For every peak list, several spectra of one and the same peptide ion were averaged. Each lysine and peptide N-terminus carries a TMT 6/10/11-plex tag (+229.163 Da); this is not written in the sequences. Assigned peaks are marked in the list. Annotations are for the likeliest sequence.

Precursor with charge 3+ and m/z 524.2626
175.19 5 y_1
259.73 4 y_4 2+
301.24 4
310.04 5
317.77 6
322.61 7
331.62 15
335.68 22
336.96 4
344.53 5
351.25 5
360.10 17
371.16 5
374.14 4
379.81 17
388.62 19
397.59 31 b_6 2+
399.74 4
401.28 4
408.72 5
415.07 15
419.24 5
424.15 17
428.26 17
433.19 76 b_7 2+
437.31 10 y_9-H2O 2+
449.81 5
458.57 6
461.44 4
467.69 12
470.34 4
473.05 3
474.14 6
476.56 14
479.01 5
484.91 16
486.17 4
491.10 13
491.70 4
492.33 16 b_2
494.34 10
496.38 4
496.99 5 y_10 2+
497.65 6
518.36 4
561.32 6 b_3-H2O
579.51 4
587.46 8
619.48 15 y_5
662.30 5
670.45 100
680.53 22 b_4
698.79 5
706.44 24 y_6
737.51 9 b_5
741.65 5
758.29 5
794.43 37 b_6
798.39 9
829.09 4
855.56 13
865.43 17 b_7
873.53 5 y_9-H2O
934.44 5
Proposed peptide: DM[Oxidation]STGGASTPFVR - very high, 99%
Modifications: oxidation on M2; Calculated mass: 1569.7660 Da; Intensity explained: 37%

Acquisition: In terms of species, the sample is from Zea mays. The peptide ions were fragmented by CID. The fragment scans are low resolution (about ±0.5 m/z).